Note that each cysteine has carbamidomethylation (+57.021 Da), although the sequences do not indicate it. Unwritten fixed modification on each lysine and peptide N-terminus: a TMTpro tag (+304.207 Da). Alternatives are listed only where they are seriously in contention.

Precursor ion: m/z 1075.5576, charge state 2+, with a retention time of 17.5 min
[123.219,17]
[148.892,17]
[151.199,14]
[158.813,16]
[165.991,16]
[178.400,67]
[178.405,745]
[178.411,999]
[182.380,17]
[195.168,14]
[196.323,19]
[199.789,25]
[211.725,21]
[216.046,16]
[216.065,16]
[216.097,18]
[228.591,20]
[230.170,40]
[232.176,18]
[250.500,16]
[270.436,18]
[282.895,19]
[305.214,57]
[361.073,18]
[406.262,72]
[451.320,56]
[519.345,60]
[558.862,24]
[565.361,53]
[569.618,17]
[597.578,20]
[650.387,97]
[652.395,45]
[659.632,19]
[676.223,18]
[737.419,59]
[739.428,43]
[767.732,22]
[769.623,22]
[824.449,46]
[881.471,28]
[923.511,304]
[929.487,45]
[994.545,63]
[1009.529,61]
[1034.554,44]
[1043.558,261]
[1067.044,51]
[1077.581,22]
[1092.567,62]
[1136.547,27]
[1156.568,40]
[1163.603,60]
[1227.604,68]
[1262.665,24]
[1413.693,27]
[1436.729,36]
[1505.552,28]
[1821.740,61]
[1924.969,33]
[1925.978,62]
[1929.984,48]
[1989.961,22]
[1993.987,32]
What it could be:
1. TLMSSGQM[+15.9949]APSSSNK	99%
PTMs: oxidation on M8 | Error: +0.1 ppm | Backbone bonds with an ion: 13 of 14 | Residues the ladder does not order: P10-S11
Fragment matches: 451.32 -> y1, 565.36 -> y2, 652.40 -> y3, 739.43 -> y4, 923.51 -> y6, 994.55 -> y7, 1413.69 -> y11, 406.26 -> b1, 519.35 -> b2, 650.39 -> b3, 737.42 -> b4, 824.45 -> b5, 881.47 -> b6, 1009.53 -> b7, 1156.57 -> b8, 1227.60 -> b9, 1077.58 -> y8-CH4SO, 1262.67 -> y10-CH4SO, 1436.73 -> y12-CH4SO, 1092.57 -> b8-CH4SO, 1163.60 -> b9-CH4SO, 1043.56 -> precursor-CH4SO 2+, 1067.04 -> precursor-NH3 2+, 305.21 -> cleaved tag

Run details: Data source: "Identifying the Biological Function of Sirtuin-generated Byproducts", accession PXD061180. Species of origin: Homo sapiens. Sample conditions: strain: HCT116; material: cell lysate; extract: soluble fraction after 48-58 °C heat gradient; multiplexed treatments: water control, O-acetyl-ADP-ribose, ADP-ribose, nicotinamide, NAD, AMP (1 mM each). Peptides were produced with trypsin as the protease. Setup: Orbitrap Fusion Lumos, HCD.